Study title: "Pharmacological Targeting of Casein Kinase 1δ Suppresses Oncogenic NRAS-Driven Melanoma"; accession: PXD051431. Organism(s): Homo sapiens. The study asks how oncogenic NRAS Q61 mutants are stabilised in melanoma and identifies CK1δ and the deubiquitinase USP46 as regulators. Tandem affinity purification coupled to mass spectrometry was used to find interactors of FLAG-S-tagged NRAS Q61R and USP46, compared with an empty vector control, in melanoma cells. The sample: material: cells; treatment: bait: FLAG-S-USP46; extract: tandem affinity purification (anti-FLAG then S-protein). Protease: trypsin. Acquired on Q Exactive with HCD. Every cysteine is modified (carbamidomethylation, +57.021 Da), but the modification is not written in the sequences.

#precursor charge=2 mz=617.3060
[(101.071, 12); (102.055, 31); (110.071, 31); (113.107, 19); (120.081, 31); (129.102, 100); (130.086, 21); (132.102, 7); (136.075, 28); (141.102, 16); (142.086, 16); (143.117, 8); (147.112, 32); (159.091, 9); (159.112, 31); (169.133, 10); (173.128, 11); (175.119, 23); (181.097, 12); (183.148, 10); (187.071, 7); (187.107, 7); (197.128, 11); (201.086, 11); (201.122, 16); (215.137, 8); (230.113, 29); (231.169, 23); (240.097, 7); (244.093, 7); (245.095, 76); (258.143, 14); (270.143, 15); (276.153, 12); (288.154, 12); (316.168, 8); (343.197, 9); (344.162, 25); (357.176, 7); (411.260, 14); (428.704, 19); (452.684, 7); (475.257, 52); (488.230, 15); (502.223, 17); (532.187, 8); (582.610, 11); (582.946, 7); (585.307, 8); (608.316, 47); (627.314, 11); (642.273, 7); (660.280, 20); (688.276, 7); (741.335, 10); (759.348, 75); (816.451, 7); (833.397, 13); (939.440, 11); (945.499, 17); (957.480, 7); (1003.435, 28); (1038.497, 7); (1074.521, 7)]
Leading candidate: VKDSDDVPM(ox)VL
Confidence: almost certain
Explained intensity: 27%; Observed mass: 1232.597 Da; Specificity: one end was not made by the enzyme; Order not fixed by the main ion series: V1-D3, S4-D6
Fragment assignments:
[(101.071, 12) (?); (102.055, 31) (?); (110.071, 31) (?); (113.107, 19) (?); (120.081, 31) (?); (129.102, 100) (?); (130.086, 21) (?); (132.102, 7) (y_1); (136.075, 28) (?); (141.102, 16) (?); (142.086, 16) (?); (143.117, 8) (?); (147.112, 32) (?); (159.091, 9) (?); (159.112, 31) (?); (169.133, 10) (?); (173.128, 11) (?); (175.119, 23) (?); (181.097, 12) (?); (183.148, 10) (?); (187.071, 7) (?); (187.107, 7) (?); (197.128, 11) (?); (201.086, 11) (?); (201.122, 16) (?); (215.137, 8) (?); (230.113, 29) (?); (231.169, 23) (y_2); (240.097, 7) (?); (244.093, 7) (?); (245.095, 76) (?); (258.143, 14) (?); (270.143, 15) (?); (276.153, 12) (?); (288.154, 12) (?); (316.168, 8) (?); (343.197, 9) (b_3); (344.162, 25) (internal VPM(ox)); (357.176, 7) (?); (411.260, 14) (y_4-CH4SO); (428.704, 19) (b_8++); (452.684, 7) (?); (475.257, 52) (y_4); (488.230, 15) (?); (502.223, 17) (b_9++); (532.187, 8) (?); (582.610, 11) (?); (582.946, 7) (?); (585.307, 8) (parent-CH4SO++); (608.316, 47) (?); (627.314, 11) (?); (642.273, 7) (b_6-H2O); (660.280, 20) (b_6); (688.276, 7) (?); (741.335, 10) (b_7-H2O); (759.348, 75) (b_7); (816.451, 7) (?); (833.397, 13) (?); (939.440, 11) (b_9-CH4SO); (945.499, 17) (?); (957.480, 7) (?); (1003.435, 28) (b_9); (1038.497, 7) (?); (1074.521, 7) (?)]